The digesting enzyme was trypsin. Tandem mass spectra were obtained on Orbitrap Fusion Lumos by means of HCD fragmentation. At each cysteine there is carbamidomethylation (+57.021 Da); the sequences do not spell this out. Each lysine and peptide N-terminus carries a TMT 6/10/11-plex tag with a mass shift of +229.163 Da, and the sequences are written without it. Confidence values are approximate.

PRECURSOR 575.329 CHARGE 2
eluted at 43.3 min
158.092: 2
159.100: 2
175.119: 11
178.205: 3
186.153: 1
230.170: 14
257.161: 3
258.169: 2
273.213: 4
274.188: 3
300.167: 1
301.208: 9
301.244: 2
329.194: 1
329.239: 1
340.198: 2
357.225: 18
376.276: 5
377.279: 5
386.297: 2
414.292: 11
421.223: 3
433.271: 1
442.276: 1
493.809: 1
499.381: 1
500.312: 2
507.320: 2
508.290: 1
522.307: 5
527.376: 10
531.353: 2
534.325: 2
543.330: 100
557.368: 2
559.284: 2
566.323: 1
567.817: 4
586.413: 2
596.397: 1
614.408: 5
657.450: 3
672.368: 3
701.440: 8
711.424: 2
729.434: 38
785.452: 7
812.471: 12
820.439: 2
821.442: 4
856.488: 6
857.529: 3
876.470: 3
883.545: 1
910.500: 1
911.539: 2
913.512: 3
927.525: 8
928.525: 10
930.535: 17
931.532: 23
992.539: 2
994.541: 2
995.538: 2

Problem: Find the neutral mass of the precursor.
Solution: In daltons, 1148.643, from (m/z − 1.00728) × 2.

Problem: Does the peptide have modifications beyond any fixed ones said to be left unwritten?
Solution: Yes, the following: oxidation on M6.

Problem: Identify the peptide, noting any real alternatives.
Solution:
1. ALLSDM[Oxidation]VR, firm, 99%

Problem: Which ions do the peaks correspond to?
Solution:
158.092  y(1)-NH3
175.119  y(1)
230.170  intact tag
257.161  y(2)-NH3
273.213  a(1)
274.188  y(2)
301.208  b(1)
357.225  y(3)-CH4SO
386.297  a(2)
414.292  b(2)
421.223  y(3)
499.381  a(3)
527.376  b(3)
543.330  p-CH4SO²⁺
559.284  y(5)-CH4SO
566.323  p-H2O²⁺
586.413  a(4)
596.397  b(4)-H2O
614.408  b(4)
672.368  y(6)-CH4SO
701.440  a(5)
711.424  b(5)-H2O
729.434  b(5)
785.452  y(7)-CH4SO
812.471  b(6)-CH4SO
876.470  b(6)
911.539  b(7)-CH4SO

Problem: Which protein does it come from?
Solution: Transcription elongation regulator 1 (Tcerg1, Q8CGF7), residues 907 to 914.

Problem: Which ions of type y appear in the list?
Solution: y1, y2 and y3.

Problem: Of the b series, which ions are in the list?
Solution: b1, b2, b3, b4, b5 and b6.